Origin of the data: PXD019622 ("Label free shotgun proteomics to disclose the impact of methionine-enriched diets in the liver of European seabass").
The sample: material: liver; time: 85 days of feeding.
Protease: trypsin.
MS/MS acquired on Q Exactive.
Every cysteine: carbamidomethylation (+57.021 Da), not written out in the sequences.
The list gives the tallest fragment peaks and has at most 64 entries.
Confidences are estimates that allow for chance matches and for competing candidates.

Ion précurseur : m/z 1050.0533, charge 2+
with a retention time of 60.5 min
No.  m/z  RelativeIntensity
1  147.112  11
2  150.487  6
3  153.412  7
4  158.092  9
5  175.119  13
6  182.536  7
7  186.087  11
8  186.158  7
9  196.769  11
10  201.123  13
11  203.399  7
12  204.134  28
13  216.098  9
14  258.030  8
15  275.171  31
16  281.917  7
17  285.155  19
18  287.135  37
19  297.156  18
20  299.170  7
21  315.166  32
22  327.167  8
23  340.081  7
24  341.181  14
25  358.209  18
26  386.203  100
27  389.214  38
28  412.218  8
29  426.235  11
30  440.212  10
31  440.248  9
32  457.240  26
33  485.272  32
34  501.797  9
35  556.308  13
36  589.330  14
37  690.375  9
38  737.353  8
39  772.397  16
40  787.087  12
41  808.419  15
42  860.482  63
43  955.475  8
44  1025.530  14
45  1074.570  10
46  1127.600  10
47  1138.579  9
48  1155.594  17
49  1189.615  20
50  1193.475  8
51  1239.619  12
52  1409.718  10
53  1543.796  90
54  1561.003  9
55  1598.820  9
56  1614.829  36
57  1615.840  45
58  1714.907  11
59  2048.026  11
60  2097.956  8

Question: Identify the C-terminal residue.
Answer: That is lysine (K).

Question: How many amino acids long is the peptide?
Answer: Peptide length = 21 residues.

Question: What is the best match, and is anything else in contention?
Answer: VTNAVAPEKDVDGLTSINAGK, probability 99%

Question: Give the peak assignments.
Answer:
147.112,y1
158.092,int(NA-CO)
186.087,int(NA)
201.123,b2
204.134,y2
216.098,int(TN)
275.171,y3
285.155,int(NAV)
287.135,int(TNA)
297.156,b3-H2O
299.170,int(INA)
315.166,b3
358.209,a4
386.203,b4
389.214,y4
426.235,int(APEK)
485.272,b5
556.308,b6
589.330,y6
690.375,y7
772.397,y15++
860.482,y9
1025.530,b10
1074.570,y11
1189.615,y12
1239.619,b12
1409.718,b14
1543.796,y15
1614.829,y16
1615.840,y16 isotope

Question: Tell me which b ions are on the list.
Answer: b2, b3, b4, b5, b6, b10, b12 and b14.

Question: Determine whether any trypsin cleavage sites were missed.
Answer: 1, on the C-terminal side of K9.